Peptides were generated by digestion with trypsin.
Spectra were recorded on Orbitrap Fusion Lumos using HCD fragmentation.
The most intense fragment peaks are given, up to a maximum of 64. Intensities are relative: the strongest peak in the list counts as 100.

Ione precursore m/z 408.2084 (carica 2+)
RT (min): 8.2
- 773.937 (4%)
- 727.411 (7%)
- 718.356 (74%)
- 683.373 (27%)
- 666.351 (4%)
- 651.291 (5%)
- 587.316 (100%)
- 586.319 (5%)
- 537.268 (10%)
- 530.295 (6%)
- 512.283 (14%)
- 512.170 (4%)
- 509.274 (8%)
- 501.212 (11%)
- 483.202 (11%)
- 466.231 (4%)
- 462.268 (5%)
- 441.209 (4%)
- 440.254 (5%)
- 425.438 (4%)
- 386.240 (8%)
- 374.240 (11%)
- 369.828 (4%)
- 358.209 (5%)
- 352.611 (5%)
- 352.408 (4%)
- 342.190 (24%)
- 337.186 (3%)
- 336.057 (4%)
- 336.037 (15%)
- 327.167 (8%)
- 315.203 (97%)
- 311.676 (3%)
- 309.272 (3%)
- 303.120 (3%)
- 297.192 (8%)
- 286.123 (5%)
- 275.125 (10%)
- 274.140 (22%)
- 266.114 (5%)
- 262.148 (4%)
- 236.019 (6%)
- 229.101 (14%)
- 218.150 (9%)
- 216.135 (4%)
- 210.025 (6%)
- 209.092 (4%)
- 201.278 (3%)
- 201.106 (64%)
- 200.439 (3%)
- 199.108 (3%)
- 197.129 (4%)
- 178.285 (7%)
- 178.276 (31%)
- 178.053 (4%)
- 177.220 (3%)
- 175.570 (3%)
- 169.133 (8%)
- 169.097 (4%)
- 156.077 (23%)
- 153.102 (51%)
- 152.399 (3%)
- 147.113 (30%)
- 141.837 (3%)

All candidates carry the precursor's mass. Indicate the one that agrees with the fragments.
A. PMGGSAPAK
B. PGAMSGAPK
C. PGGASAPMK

Choose A, PMGGSAPAK. Ion matches (b and y): 10 for A, 4 for B and 3 for C.

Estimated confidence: 99%
Marked peaks: 147.11 [y1] | 169.10 [int. AP] | 201.11 [a2] | 218.15 [y2] | 229.10 [b2] | 286.12 [b3] | 297.19 [y3-H2O] | 315.20 [y3] | 327.17 [int. SAPA] | 386.24 [y4] | 483.20 [b6-H2O] | 501.21 [b6] | 512.28 [y6-H2O] | 530.30 [y6] | 587.32 [y7] | 651.29 [b8-H2O] | 718.36 [y8]